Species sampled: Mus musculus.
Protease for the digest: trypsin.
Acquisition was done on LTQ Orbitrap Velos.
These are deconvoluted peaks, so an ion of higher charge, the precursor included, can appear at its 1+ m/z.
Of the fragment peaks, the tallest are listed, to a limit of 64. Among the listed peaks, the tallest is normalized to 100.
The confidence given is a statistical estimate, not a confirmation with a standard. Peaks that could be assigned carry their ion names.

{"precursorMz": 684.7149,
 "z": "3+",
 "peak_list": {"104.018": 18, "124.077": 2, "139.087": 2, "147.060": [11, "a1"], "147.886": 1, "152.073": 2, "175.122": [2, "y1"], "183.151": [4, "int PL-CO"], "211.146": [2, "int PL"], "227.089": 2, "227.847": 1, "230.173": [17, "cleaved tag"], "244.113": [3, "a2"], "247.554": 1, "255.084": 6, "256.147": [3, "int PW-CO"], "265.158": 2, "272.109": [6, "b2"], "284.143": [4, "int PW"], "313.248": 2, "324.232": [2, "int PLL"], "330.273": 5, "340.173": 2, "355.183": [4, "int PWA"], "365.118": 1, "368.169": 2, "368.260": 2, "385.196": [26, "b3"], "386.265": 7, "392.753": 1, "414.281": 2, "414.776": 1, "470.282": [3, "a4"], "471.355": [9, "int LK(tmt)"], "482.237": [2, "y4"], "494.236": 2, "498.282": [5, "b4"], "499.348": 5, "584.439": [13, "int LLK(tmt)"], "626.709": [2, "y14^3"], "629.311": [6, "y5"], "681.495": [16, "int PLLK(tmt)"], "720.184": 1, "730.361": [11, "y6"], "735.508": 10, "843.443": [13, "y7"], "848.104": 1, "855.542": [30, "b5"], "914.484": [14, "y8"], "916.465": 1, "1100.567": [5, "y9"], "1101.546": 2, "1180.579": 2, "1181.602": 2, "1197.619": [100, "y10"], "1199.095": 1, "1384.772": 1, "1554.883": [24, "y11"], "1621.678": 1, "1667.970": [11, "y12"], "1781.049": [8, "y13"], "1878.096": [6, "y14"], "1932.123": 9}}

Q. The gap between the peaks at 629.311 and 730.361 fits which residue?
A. The residue matching the gap of 101.050 is threonine (T), residue mass 101.048.

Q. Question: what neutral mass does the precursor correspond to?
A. The m/z less the proton mass (1.00728), all multiplied by 3, is 2051.123 Da.

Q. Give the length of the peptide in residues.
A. Residue count: 15.

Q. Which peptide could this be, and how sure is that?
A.
1) C(pam)PLLK(tmt)PWALTFSYGR - high, 99%